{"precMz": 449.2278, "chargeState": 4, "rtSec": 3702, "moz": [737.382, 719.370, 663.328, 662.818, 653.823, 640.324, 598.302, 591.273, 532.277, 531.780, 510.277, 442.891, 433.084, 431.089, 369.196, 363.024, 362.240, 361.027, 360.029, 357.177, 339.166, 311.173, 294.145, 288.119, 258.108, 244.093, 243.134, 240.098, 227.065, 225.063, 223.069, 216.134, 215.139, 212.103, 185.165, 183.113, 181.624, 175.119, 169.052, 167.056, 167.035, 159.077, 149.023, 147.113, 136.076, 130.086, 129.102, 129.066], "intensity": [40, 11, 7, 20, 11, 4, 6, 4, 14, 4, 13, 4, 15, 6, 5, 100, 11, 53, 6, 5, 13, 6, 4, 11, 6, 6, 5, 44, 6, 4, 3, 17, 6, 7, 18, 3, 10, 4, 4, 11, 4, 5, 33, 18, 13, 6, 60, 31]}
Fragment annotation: 129.102 [y1-H2O+], 130.086 [y1-NH3+], 136.076 [Y immonium], 147.113 [y1+], 181.624 [y3++], 240.098 [b2-H2O+], 258.108 [b2+], 339.166 [b3-H2O+], 357.177 [b3+], 362.240 [y3+], 369.196 [y6++], 531.780 [y9-H2O++], 532.277 [y9-NH3++], 598.302 [y10++], 640.324 [y5+], 653.823 [y11-H2O++], 662.818 [y11++], 719.370 [y12++], 737.382 [y6+]
Match: EQVLEDQSKPYDSKK
Estimated confidence: 99%
Alternatives: none in contention
Mods: none | Molecular formula: C77H124N20O29 | Intensity explained: 43% | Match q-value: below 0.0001 | From protein: Myosin-4 (unc-54, P02566) | Residues: 17-31

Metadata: Organism(s): Caenorhabditis elegans. The sample: material: whole animals, neuronal proteins labelled by TurboID; genotype: pan-neuronal pkc-1(A160E) gain of function; pan-neuronal TurboID; time: young adult; extract: streptavidin-enriched proteins, total peptides. Digestion enzyme: trypsin. Tandem mass spectra were obtained on Q Exactive HF by means of HCD fragmentation.